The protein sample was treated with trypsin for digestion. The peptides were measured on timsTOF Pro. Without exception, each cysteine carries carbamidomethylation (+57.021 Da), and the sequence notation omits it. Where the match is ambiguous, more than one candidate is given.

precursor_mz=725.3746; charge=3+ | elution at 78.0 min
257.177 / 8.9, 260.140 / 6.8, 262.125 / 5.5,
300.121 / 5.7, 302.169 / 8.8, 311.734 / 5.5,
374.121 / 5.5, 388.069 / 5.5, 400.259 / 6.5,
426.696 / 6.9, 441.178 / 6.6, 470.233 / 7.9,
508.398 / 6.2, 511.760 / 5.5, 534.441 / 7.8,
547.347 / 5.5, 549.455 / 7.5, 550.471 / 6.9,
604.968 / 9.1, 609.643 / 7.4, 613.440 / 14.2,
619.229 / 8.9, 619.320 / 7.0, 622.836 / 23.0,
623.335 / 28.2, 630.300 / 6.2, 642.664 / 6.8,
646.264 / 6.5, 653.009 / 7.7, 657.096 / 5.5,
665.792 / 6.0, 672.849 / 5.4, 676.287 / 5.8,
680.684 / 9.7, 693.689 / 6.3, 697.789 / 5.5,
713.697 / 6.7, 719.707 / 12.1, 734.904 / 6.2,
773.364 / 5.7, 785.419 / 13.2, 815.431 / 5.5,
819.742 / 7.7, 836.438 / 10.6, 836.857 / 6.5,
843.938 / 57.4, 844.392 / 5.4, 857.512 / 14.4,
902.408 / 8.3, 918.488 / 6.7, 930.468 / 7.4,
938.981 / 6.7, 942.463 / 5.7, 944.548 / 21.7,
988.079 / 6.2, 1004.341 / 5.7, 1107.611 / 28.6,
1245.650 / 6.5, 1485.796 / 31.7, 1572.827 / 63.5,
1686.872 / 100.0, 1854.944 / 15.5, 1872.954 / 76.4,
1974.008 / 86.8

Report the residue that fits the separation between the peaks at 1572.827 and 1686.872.
The residue mass of asparagine (N) is 114.043, which matches the gap of 114.045.

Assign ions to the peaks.
mz,ion
302.169,b3
470.233,b4-H2O
613.440,y5
622.836,y10++
623.335,y10++ isotope
719.707,p-NH3+++
734.904,y13-NH3++
843.938,y15++
857.512,y7
930.468,b9
942.463,b17-NH3++
944.548,y8
1107.611,y9
1485.796,y13
1572.827,y14
1686.872,y15
1854.944,y16-H2O
1872.954,y16
1974.008,y17

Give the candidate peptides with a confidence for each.
1) SLTWNSGALHYSDEIILVR [near certain]

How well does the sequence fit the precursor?
Error -6.8 ppm vs. calculated m/z 725.3795.

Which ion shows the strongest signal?
What appears at m/z 1686.872 is y15, namely the last 15 residues (NSGALHYSDEIILVR), charge 1+.

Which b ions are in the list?
b3 and b9.